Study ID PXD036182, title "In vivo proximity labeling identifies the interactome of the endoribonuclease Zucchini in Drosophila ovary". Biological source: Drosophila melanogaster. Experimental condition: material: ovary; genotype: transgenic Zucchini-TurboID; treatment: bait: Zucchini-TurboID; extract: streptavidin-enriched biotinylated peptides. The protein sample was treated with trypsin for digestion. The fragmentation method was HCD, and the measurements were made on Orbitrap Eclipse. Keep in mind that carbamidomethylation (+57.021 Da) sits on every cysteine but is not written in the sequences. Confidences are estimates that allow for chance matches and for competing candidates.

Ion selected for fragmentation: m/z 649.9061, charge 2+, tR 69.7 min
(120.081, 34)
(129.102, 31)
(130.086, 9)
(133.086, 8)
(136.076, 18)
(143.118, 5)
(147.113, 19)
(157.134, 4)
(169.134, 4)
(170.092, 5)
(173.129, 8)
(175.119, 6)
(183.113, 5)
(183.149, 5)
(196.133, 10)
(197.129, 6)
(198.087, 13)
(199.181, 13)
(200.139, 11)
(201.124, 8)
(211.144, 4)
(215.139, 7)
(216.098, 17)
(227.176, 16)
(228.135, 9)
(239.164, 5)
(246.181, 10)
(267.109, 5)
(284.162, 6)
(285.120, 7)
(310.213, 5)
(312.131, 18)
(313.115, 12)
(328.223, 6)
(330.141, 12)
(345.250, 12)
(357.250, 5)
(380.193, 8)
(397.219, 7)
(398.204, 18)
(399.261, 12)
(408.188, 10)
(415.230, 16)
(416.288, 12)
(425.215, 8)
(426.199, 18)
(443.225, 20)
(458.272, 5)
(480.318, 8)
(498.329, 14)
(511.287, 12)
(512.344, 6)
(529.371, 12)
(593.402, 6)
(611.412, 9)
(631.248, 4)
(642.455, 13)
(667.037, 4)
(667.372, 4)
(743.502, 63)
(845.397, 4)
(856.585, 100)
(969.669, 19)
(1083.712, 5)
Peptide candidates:
1. GGTNIITLLAVVK: 0.99
Mods: none
Formula: C59H107N15O17
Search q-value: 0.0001
Measured neutral mass: 1297.798 Da
Order not fixed by the main ion series: G1-T3
Peak identities:
(120.081, 34) unknown
(129.102, 31) y1-H2O
(130.086, 9) y1-NH3
(133.086, 8) unknown
(136.076, 18) unknown
(143.118, 5) unknown
(147.113, 19) y1
(157.134, 4) unknown
(169.134, 4) unknown
(170.092, 5) unknown
(173.129, 8) unknown
(175.119, 6) unknown
(183.113, 5) unknown
(183.149, 5) unknown
(196.133, 10) unknown
(197.129, 6) int. IT-H2O
(198.087, 13) b3-H2O
(199.181, 13) int. II-CO
(200.139, 11) int. NI-CO
(201.124, 8) unknown
(211.144, 4) unknown
(215.139, 7) int. IT
(216.098, 17) b3
(227.176, 16) int. II
(228.135, 9) int. NI
(239.164, 5) unknown
(246.181, 10) y2
(267.109, 5) unknown
(284.162, 6) unknown
(285.120, 7) unknown
(310.213, 5) unknown
(312.131, 18) b4-H2O
(313.115, 12) b4-NH3
(328.223, 6) y3-NH3
(330.141, 12) b4
(345.250, 12) y3
(357.250, 5) unknown
(380.193, 8) unknown
(397.219, 7) unknown
(398.204, 18) unknown
(399.261, 12) y4-NH3
(408.188, 10) unknown
(415.230, 16) a5
(416.288, 12) y4
(425.215, 8) b5-H2O
(426.199, 18) b5-NH3
(443.225, 20) b5
(458.272, 5) unknown
(480.318, 8) unknown
(498.329, 14) unknown
(511.287, 12) unknown
(512.344, 6) y5-NH3
(529.371, 12) y5
(593.402, 6) unknown
(611.412, 9) unknown
(631.248, 4) unknown
(642.455, 13) y6
(667.037, 4) unknown
(667.372, 4) unknown
(743.502, 63) y7
(845.397, 4) unknown
(856.585, 100) y8
(969.669, 19) y9
(1083.712, 5) y10